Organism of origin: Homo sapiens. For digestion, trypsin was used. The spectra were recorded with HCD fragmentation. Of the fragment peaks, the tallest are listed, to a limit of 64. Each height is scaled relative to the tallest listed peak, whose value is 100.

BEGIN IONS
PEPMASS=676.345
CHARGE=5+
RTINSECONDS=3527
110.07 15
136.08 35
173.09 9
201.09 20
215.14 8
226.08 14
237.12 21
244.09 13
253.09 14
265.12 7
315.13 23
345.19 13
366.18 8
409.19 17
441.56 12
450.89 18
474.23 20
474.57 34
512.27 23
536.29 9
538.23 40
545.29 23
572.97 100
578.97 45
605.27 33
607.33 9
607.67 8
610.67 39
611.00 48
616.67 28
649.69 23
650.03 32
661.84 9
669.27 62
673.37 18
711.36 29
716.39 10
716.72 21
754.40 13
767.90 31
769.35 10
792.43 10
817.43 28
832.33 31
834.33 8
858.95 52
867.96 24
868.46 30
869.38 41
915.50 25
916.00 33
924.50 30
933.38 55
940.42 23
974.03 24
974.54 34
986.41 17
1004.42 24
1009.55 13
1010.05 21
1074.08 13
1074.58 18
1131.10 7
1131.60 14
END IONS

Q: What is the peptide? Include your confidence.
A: HDLINQLQHNHALVTLVAENLATYMESM[Oxidation]R
Chance of being right: 98%

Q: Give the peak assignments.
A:
| m/z | ion |
|---|---|
| 110.07 | imm H |
| 136.08 | imm Y |
| 173.09 | internal-AT |
| 201.09 | internal-AE |
| 215.14 | internal-TL |
| 226.08 | internal-EN-H2O |
| 237.12 | internal-TY-CO |
| 244.09 | internal-EN |
| 253.09 | b2 |
| 265.12 | internal-TY |
| 315.13 | internal-AEN |
| 345.19 | y3-CH4SO |
| 366.18 | b3 |
| 409.19 | y3 |
| 450.89 | b11^3 |
| 474.23 | y4-CH4SO |
| 474.57 | b12^3 |
| 512.27 | b13^3 |
| 538.23 | y4 |
| 545.29 | b14^3 |
| 578.97 | b15^3 |
| 605.27 | y5-CH4SO |
| 616.67 | b16^3 |
| 649.69 | b17^3 |
| 650.03 | b17^3 iso1 |
| 669.27 | y5 |
| 673.37 | b18^3 |
| 711.36 | b12^2 |
| 716.39 | b19^3 |
| 716.72 | b19^3 iso1 |
| 754.40 | b20^3 |
| 767.90 | b13^2 |
| 817.43 | b14^2 |
| 832.33 | y6 |
| 858.95 | b15-H2O^2 |
| 867.96 | b15^2 |
| 868.46 | b15^2 iso1 |
| 915.50 | b16-H2O^2 |
| 916.00 | b16-H2O^2 iso1 |
| 924.50 | b16^2 |
| 933.38 | y7 |
| 940.42 | y8-CH4SO |
| 974.03 | b17^2 |
| 974.54 | b17^2 iso1 |
| 986.41 | y8-H2O |
| 1004.42 | y8 |
| 1009.55 | b18^2 |
| 1010.05 | b18^2 iso1 |
| 1074.08 | b19^2 |
| 1074.58 | b19^2 iso1 |
| 1131.10 | b20^2 |
| 1131.60 | b20^2 iso1 |

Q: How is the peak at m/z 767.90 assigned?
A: The peak at m/z 767.90 comes from b13^2, that is, the first 13 residues (HDLINQLQHNHAL), charge 2+.

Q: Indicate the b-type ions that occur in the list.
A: b2, b3, b11, b12, b13, b14, b15, b16, b17, b18, b19 and b20.

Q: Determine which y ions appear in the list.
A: y3, y4, y5, y6, y7 and y8.